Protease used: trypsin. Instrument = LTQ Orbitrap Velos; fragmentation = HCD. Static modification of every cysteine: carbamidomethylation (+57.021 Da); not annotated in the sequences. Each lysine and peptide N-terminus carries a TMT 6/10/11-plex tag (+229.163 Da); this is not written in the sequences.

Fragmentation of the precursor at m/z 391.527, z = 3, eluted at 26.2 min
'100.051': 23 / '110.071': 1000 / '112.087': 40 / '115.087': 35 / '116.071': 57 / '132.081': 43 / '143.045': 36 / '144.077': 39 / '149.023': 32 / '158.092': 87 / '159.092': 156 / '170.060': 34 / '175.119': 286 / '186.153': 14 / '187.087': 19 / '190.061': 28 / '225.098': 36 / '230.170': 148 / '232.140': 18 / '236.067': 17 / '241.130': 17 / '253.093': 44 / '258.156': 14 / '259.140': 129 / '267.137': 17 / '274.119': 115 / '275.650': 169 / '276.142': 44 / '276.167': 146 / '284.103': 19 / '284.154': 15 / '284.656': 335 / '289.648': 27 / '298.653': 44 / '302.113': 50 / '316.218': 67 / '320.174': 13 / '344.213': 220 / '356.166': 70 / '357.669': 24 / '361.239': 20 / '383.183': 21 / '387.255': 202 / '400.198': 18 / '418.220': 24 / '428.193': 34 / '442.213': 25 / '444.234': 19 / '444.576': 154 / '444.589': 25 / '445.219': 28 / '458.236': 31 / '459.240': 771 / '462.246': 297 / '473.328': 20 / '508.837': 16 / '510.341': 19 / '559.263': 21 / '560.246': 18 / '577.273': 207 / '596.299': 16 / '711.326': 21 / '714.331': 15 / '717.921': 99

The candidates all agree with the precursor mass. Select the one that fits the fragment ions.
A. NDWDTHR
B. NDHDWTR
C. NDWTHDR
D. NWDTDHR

Result: B, NDHDWTR. Match counts for b and y ions: 5 for A, 12 for B, 6 for C and 2 for D.

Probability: 99%
Identified fragments: 175.119 [y1]; 276.167 [y2]; 462.246 [y3]; 577.273 [y4]; 714.331 [y5]; 357.669 [y5++]; 344.213 [b1]; 459.240 [b2]; 596.299 [b3]; 298.653 [b3++]; 711.326 [b4]; 356.166 [b4++]; 158.092 [y1-NH3]; 258.156 [y2-H2O]; 259.140 [y2-NH3]; 444.234 [y3-H2O]; 445.219 [y3-NH3]; 559.263 [y4-H2O]; 560.246 [y4-NH3]; 442.213 [b2-NH3]; 289.648 [b3-H2O++]; 316.218 [a1]; 225.098 [int DH-CO]; 253.093 [int DH]; 274.119 [int DW-CO]; 302.113 [int DW]; 110.071 [Imm-H]; 112.087 [Imm-R-NH3]; 159.092 [Imm-W]; 230.170 [whole tag]